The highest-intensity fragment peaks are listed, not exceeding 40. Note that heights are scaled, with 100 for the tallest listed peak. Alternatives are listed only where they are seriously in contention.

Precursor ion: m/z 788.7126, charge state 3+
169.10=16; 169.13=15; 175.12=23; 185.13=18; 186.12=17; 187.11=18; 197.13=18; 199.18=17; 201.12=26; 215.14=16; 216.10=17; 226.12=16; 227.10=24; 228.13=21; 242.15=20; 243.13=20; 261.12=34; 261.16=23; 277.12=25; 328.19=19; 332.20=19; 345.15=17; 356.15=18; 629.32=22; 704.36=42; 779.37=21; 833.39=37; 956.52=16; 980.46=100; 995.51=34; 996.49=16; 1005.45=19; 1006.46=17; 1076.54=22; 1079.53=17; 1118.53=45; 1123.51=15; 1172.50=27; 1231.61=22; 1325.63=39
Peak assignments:
y2 261.16
y6 704.36
y7 833.39
y8 980.46
y9 1079.53
b2 187.11
b10 1172.50
b2-H2O 169.10
int(DLV) 328.19
Candidate peptides:
  VSTTYNLYDDLVFETNLDNK, highly likely
Mass error: -0.4 ppm; Matched intensity: 31%; Bonds covered: 7 of 19; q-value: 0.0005; Source protein: Apolipoprotein Bb, tandem duplicate 1 isoform X1 (apobb.1, A0A8M2B7H0); Precursor neutral mass: 2363.116 Da; Residues the ladder does not order: V1-S2, T3-D10, T15-D18, N19-K20

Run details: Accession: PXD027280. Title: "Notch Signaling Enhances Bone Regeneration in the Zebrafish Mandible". The sample was taken from Danio rerio. Protease: trypsin. Spectra were acquired on Q Exactive HF. Fragment peaks have been charge-reduced to 1+ wherever their charge could be determined.